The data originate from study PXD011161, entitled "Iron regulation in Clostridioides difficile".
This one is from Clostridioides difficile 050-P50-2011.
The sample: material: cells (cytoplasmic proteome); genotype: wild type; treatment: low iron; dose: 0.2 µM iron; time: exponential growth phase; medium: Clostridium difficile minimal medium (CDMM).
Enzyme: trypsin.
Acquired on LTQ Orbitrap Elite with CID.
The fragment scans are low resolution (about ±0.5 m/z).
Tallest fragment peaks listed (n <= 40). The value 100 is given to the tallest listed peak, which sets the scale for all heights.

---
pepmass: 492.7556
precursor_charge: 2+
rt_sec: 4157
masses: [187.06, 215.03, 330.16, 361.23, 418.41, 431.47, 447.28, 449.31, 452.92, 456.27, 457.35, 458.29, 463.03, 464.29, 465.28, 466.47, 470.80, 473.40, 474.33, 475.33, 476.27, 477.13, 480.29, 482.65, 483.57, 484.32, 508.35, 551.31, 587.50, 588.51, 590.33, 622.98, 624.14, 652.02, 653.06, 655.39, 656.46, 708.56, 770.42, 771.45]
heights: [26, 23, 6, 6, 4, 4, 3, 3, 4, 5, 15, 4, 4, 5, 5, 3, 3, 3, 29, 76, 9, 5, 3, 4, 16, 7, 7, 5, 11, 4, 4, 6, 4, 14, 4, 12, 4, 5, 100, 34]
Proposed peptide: DVDFFTLK (firm)
PTMs: none
Chemical formula: C47H69N9O14
Theoretical neutral mass: 983.4964 Da
Precursor mass error: +0.3 ppm
Intensity explained: 48%
Cleavages seen: 4 of 7
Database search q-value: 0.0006
From protein: phenylalanine--tRNA ligase (pheT_3, A0A381I5W2)
Observed mass: 983.497 Da
Fragment annotation: 770.42 = y6, 771.45 = y6 M+1, 187.06 = a2, 215.03 = b2, 483.57 = precursor-H2O 2+, 655.39 = y5, 508.35 = y4, 330.16 = b3, 361.23 = y3, 656.46 = y5 M+1